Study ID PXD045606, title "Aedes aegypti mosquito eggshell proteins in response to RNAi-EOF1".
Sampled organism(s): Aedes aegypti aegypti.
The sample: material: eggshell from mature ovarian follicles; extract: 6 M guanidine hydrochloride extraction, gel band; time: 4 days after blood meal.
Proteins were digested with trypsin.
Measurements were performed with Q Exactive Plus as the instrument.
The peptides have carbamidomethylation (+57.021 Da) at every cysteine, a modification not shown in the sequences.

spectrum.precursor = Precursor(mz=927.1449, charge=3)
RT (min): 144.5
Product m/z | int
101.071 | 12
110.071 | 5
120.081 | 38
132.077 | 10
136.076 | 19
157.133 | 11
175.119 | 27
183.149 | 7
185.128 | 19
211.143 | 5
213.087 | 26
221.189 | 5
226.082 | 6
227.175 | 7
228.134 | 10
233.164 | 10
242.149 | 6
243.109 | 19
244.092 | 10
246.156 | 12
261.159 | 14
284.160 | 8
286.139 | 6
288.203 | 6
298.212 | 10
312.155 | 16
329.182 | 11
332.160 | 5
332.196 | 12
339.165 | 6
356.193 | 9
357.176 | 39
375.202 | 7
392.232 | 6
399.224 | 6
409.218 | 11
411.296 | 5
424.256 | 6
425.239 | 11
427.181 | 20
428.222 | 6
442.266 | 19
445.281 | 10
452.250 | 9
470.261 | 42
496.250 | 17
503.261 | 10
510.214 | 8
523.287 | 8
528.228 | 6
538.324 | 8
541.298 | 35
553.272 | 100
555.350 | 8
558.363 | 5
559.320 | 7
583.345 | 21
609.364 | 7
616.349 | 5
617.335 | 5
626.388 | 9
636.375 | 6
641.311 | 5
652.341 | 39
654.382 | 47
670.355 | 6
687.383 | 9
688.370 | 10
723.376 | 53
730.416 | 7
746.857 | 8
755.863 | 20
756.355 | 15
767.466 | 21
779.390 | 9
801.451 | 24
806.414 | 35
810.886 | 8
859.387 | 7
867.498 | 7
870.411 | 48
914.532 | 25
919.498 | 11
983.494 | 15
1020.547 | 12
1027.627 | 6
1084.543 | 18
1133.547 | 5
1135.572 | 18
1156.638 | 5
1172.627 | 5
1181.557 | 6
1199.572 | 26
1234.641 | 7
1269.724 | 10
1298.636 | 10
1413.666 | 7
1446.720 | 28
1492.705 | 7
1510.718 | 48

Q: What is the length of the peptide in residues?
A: Peptide length = 26 residues.

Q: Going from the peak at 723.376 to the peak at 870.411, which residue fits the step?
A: Gap: 147.035 | Match: methionine (M) with oxidation | Residue mass: 147.035

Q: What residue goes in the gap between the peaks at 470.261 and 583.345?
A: Subtraction gives 113.084, which matches the residue mass of leucine or isoleucine (L/I) (113.084).

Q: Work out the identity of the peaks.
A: 175.119 y1 +R | 246.156 y2 +A | 409.218 y3 +Y | 496.250 y4 +S | 553.272 y5 +G | 652.341 y6 +V | 723.376 y7 +A | 870.411 y8 +M(ox) | 983.494 y9 +L | 1084.543 y10 +T | 1199.572 y11 +D | 1298.636 y12 +V | 1413.666 y13 +D | 1510.718 y14 +P | 755.863 y14 2+ | 185.128 b2 +IA | 242.149 b3 +G | 357.176 b4 +D | 470.261 b5 +L | 583.345 b6 +I | 654.382 b7 +A | 767.466 b8 +L | 914.532 b9 +F | 1269.724 b12 +LNQ | 806.414 y8-CH4SO | 919.498 y9-CH4SO | 1020.547 y10-CH4SO | 1135.572 y11-CH4SO | 1181.557 y11-H2O | 1234.641 y12-CH4SO | 641.311 y12-NH3 2+ | 1446.720 y14-CH4SO | 1492.705 y14-H2O | 746.857 y14-H2O 2+ | 810.886 y15-H2O 2+ | 339.165 b4-H2O | 452.250 b5-H2O | 636.375 b7-H2O | 157.133 a2 | 329.182 a4 | 442.266 a5 | 555.350 a6 | 626.388 a7 | 213.087 int. PD | 227.175 int. LI | 228.134 int. LN | 233.164 int. LF-CO | 243.109 int. NQ | 244.092 int. AGD | 261.159 int. LF | 286.139 int. GDL | 298.212 int. LIA | 312.155 int. PDV | 332.160 int. LM(ox)A | 332.196 int. ALF | 356.193 int. LNQ | 375.202 int. FLN | 399.224 int. GDLI | 411.296 int. LIAL | 427.181 int. PDVD | 445.281 int. IALF | 503.261 int. FLNQ | 528.228 int. PDVDT | 101.071 immonium Q | 120.081 immonium F | 136.076 immonium Y

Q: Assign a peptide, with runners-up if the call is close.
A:
  IAGDLIALFLNQPDVDTLM(ox)AVGSYAR - 0.99